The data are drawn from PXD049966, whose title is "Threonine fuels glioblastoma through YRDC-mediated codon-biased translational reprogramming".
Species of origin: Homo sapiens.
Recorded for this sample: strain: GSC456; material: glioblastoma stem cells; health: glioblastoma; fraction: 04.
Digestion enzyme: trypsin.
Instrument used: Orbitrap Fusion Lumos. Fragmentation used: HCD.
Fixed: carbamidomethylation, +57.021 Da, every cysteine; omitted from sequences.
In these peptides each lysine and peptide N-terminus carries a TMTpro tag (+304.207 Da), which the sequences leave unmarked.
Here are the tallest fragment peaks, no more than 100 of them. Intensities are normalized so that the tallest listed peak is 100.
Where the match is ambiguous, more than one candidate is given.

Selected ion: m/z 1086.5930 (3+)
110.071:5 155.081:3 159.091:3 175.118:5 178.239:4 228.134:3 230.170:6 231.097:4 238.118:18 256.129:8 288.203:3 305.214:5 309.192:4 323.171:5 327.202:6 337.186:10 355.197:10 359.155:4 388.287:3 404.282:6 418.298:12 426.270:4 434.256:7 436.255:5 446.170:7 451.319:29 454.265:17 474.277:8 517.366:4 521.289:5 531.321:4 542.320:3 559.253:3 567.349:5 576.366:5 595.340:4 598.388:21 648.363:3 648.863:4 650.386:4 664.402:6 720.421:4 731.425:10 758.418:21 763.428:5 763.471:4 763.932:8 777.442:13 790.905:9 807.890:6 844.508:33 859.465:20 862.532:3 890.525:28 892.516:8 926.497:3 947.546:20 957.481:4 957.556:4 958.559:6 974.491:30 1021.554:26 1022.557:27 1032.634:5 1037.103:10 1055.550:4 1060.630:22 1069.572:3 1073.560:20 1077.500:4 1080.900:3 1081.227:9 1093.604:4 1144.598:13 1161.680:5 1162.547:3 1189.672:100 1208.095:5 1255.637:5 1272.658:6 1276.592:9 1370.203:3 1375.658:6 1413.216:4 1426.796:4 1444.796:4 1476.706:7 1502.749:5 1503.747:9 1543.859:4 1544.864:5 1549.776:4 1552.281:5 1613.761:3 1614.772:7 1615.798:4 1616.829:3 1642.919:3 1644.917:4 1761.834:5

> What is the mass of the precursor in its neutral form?
Applying (m/z − 1.00728) × 3 yields 3256.757 Da.

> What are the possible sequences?
1. IGTSGGIGLEPGTVVITEQAVDTCFK - firm

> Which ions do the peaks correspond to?
451.32 → y1
598.39 → y2
758.42 → y3
859.47 → y4
974.49 → y5
1073.56 → y6
1144.60 → y7
1272.66 → y8
1502.75 → y10
418.30 → b1
576.37 → b3
720.42 → b5
777.44 → b6
890.53 → b7
947.55 → b8
1060.63 → b9
1189.67 → b10
1444.80 → b13
1543.86 → b14
1642.92 → b15
1055.55 → y6-H2O
1255.64 → y8-NH3
1426.80 → b13-H2O
862.53 → a7
1032.63 → a9
1161.68 → a10
155.08 → int. PG
228.13 → int. GGI
231.10 → int. TE
238.12 → int. PGT-H2O
256.13 → int. PGT
355.20 → int. PGTV
359.16 → int. TEQ
454.27 → int. PGTVV
567.35 → int. PGTVVI
305.21 → tag ion
1503.75 → y10 13C
1544.86 → b14 13C
Probably co-isolated: ESPLLPAATELAFHTVNCSALNAEELR, charge 3, m/z 1086.56; its peaks: y1 175.12, y2 288.20, b2 521.29, b4 731.43, b5 844.51, y10 1162.55, y11 1276.59, y12 1375.66, y13 1476.71, y14 1613.76, b13 1644.92